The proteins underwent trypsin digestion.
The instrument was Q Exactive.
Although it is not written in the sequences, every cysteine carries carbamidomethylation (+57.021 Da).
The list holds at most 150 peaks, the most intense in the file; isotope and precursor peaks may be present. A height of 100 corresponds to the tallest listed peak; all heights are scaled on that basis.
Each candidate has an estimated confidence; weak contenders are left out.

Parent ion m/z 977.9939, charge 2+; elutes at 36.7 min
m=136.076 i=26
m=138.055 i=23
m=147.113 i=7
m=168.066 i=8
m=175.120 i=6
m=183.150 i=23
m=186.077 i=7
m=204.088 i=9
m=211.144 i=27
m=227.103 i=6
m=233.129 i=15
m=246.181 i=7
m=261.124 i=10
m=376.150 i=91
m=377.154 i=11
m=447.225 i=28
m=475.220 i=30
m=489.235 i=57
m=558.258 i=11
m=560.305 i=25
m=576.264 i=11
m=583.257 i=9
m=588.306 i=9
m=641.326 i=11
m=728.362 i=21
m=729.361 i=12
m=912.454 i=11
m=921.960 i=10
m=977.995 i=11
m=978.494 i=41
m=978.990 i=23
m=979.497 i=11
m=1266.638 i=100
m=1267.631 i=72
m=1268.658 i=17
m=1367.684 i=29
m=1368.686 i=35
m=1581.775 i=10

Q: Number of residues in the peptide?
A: The peptide has 17 residues.

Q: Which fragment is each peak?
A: y1+ +K = 147.113, y2+ +V = 246.181, y5+ +HEE = 641.326, y6+ +S = 728.362, y11+ = 1266.638, y12+ +T = 1367.684, y14+ +DV = 1581.775, b2+ +LP = 211.144, b4+ +YD = 489.235, b5+ +V = 588.306, y16-H2O++ = 912.454, a2+ = 183.150, a5+ = 560.305, prec++ = 977.995, int PE = 227.103, int PY-CO = 233.129, int PY = 261.124, int PYD = 376.150, int PYDV = 475.220, int PYDVT = 576.264, immonium Y = 136.076, int PYD M+1 = 377.154, y6+ M+1 = 729.361, y11+ M+1 = 1267.631, y12+ M+1 = 1368.686

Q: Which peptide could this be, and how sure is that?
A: LPYDVTPEQALSHEEVK, firm